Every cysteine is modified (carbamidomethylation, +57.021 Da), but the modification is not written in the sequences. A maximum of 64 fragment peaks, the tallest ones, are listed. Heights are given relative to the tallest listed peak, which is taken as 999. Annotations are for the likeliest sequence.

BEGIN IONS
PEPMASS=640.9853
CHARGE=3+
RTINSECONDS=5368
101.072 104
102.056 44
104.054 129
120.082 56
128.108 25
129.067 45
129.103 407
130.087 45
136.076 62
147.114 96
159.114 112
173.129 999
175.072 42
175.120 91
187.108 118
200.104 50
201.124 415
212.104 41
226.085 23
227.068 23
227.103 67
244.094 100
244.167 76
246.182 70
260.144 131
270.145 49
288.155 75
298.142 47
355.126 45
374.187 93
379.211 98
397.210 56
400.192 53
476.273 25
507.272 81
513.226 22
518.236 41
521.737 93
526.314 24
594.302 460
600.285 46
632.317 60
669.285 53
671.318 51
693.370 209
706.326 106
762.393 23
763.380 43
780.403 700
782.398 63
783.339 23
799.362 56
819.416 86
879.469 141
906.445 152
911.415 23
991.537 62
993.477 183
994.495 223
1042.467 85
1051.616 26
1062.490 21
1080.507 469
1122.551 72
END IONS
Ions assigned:
y1 +R 175.120
y3 +GF 379.211
y4 +Q 507.272
y5 +S 594.302
y6 +V 693.370
y7 +S 780.403
y8 +V 879.469
y9 +D 994.495
y10 +Q 1122.551
b2 +MK 260.144
b3 +N 374.187
b5 +PE 600.285
b6 +A 671.318
b7^2 +Q 400.192
b9 +QD 1042.467
b9^2 521.737
y7-H2O 762.393
y7-NH3 763.380
b9-NH3^2 513.226
PEA internal 298.142
PEAQQD internal 669.285
Q immonium 101.072
E immonium 102.056
M immonium 104.054
F immonium 120.082
Peptide: MKNPEAQQDVSVSQGFR (confidence 99%)
Molecular formula: C80H129N25O28S
Precursor error: +9.4 ppm
Intensity explained: 41%
Backbone bonds with an ion: 13 of 16
Protein's organism: Homo sapiens
Residues whose order the peaks leave open: M1-K2, P4-E5, G15-F16

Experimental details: The biological material was derived from Homo sapiens. Digestion was done with trypsin. The fragments were produced by HCD.